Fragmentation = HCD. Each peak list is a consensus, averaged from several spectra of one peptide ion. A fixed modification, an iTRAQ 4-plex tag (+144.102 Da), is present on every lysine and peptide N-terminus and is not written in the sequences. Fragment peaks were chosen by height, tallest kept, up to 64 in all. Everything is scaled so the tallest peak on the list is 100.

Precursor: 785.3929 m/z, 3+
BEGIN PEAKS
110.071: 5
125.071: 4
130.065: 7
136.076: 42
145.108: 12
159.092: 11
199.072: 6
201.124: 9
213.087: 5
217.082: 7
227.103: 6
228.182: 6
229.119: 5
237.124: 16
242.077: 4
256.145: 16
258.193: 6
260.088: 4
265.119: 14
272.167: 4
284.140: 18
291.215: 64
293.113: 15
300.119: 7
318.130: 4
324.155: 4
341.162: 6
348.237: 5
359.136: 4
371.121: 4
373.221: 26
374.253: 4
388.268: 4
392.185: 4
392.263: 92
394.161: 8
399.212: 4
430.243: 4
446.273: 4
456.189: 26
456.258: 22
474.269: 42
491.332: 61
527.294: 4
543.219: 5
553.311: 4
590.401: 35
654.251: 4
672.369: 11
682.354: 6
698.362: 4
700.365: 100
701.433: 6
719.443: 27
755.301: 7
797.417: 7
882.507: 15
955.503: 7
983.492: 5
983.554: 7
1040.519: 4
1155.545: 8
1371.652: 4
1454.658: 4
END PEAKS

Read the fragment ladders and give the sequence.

Precursor m/z = 785.3929, charge = 3+, neutral mass = 2353.157 Da.

y ions read from the C-terminal end; the starting point is water plus a proton (19.018):
y1 291.215: +272.197 = K(+144.10)
y2 392.263: +101.048 = T
y3 491.332: +99.069 = V
y4 590.401: +99.069 = V
y5 719.443: +129.042 = E
y6 882.507: +163.064 = Y
y7 983.554: +101.047 = T
Last y -> MH+ (whole peptide): 1370.61 = an unassigned stretch

In the b series, reading runs from the N-terminus and begins at a proton (1.007):
b1 258.193: +257.186 = L/I with the terminal +144.10
b2 373.221: +115.028 = D
b3 474.269: +101.048 = T
b5 700.365: +226.096 = a gap, perhaps E + P
b6 797.417: +97.052 = P
b7 983.492: +186.075 = W
b8 1040.519: +57.027 = G
b9 1155.545: +115.026 = D

From b 1155.545, y 983.554 and the neutral mass: 216.07 = a gap, perhaps D + T, or E + S

Result: LDT[226.096 Da]PWGD[216.07 Da]TYEVVTK, incomplete where a mass is shown. Leu and Ile weigh the same, so both are written L.

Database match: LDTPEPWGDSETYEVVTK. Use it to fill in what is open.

PE accounts for the 226.096 gap (calc. 226.095).
SE accounts for the 216.07 gap (calc. 216.075).
Whole peptide: calculated 2353.157 Da, measured 2353.157.

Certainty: 99%
Interpreted peaks: 291.215: y1, 392.263: y2, 491.332: y3, 590.401: y4, 719.443: y5, 882.507: y6, 983.554: y7, 258.193: b1, 373.221: b2, 474.269: b3, 700.365: b5, 797.417: b6, 983.492: b7, 1040.519: b8, 1155.545: b9, 374.253: y2-H2O, 701.433: y5-H2O, 456.258: b3-H2O, 553.311: b4-H2O, 682.354: b5-H2O, 1454.658: b12-H2O, 446.273: a3, 672.369: a5, 955.503: a7, 199.072: internal DT-H2O, 201.124: internal VT, 217.082: internal DT, 227.103: internal PE, 229.119: internal EV, 237.124: internal TY-CO, 242.077: internal GDS-H2O, 256.145: internal PW-CO, 260.088: internal GDS, 265.119: internal TY, 284.140: internal PW, 293.113: internal YE, 300.119: internal SET-H2O, 318.130: internal SET, 324.155: internal PEP, 341.162: internal PWG, 359.136: internal WGD, 392.185: internal YEV, 394.161: internal ETY, 456.189: internal PWGD, 543.219: internal PWGDS, 136.076: imm. Y, 159.092: imm. W, 145.108: intact tag